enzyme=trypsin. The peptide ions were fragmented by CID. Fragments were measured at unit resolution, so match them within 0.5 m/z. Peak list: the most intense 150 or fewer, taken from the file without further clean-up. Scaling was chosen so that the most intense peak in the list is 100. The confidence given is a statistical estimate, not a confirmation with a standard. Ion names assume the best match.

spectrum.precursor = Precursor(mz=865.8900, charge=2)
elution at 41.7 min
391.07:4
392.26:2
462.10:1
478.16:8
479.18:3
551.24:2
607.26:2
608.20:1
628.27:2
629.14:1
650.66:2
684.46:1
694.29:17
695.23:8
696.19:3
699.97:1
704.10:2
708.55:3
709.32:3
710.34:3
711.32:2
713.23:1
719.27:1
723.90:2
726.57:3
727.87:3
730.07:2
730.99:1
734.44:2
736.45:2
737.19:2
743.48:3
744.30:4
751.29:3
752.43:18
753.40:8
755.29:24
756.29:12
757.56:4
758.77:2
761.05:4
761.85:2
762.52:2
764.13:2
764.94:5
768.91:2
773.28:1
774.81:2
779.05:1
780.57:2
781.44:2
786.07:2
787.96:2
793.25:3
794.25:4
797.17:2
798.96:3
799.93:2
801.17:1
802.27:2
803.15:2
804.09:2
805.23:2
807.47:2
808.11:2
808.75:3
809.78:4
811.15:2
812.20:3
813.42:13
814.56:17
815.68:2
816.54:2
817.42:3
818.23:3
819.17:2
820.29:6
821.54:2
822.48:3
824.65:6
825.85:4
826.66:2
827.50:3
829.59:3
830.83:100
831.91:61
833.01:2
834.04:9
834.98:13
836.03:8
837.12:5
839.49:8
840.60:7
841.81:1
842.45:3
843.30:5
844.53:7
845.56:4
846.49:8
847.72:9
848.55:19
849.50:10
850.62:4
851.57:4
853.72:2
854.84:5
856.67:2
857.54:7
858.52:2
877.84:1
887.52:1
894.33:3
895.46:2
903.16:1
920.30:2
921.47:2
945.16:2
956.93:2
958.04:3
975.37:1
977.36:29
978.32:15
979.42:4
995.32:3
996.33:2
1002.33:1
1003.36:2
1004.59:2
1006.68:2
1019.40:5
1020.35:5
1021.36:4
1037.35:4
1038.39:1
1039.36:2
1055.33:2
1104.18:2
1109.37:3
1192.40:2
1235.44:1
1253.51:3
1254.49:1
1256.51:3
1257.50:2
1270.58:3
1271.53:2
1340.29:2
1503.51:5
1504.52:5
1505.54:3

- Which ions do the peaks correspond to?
  478.16 y4; 694.29 y6 +SE; 1256.51 y11; 752.43 y13²⁺ +SC(cam); 1037.35 b9; 1253.51 b11 +SE; 977.36 y9-H2O; 820.29 b7-NH3; 1019.40 b9-H2O; 1020.35 b9-NH3; 479.18 y4 isotope; 695.23 y6 isotope; 978.32 y9-H2O isotope; 1021.36 b9-NH3 isotope; 1038.39 b9 isotope; 1254.49 b11 isotope; 1257.50 y11 isotope

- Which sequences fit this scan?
  1) (cam)-GISC(cam)M(ox)NTTVSESPFK 90%

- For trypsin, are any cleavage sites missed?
  No site was missed.

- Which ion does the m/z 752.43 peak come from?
  The ion observed at m/z 752.43 is y13²⁺. It represents the last 13 residues (SCMNTTVSESPFK), charge 2+.